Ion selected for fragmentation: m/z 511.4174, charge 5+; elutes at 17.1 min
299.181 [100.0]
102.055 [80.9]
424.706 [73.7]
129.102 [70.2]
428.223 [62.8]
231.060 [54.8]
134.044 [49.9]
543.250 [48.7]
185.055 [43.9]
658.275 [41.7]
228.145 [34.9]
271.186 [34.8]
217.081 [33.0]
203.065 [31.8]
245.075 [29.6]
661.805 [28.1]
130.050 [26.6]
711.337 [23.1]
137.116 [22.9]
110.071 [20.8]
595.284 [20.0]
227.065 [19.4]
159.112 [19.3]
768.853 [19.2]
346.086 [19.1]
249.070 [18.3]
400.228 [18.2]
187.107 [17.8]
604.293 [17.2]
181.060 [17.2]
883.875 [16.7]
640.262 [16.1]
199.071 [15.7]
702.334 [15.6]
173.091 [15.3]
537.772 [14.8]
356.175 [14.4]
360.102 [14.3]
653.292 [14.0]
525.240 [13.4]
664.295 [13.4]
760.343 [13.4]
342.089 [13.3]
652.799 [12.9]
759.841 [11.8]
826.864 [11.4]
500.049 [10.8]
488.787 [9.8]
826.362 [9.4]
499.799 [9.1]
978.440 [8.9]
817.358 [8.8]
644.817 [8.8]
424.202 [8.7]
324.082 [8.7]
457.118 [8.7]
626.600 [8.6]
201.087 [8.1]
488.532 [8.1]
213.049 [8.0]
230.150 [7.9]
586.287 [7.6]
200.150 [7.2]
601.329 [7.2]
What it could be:
1. RAAEDDEDDDVDTKKQKTDEDD, probability 0.99
Mods: none | Molecular formula: C99H157N29O50 | Calculated monoisotopic mass: 2552.0634 Da | Error: -5.0 ppm | Cleavages seen: 14 of 21 | Protein's organism: Homo sapiens | Neutral mass: 2552.051 Da
Identified fragments: 299.181: b3; 102.055: E immonium; 428.223: b4; 231.060: y2-18; 134.044: y1; 543.250: b5; 658.275: b6; 228.145: b2; 271.186: a3; 217.081: internal DT; 245.075: internal ED; 661.805: y11(2+); 711.337: y12(2+); 595.284: y10-18(2+); 227.065: internal ED-18; 768.853: y13(2+); 346.086: internal DDD; 249.070: y2; 400.228: a4; 604.293: y10(2+); 883.875: y15(2+); 640.262: b6-18; 199.071: internal DT-18; 702.334: y12-18(2+); 173.091: internal AE-28; 360.102: y3-18; 653.292: y11-17(2+); 525.240: b5-18; 760.343: y13-17(2+); 652.799: y11-18(2+); 759.841: y13-18(2+); 826.864: y14(2+) 13C; 826.362: y14(2+); 978.440: y8; 817.358: y14-18(2+); 201.087: internal AE; 230.150: internal TK; 200.150: a2

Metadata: Taxonomy: Homo sapiens. Experimental condition: material: cell lysate; method: SILAC, Q Exactive; silac pair: MCF-10A vs MCF-7. How were the ions fragmented? By HCD.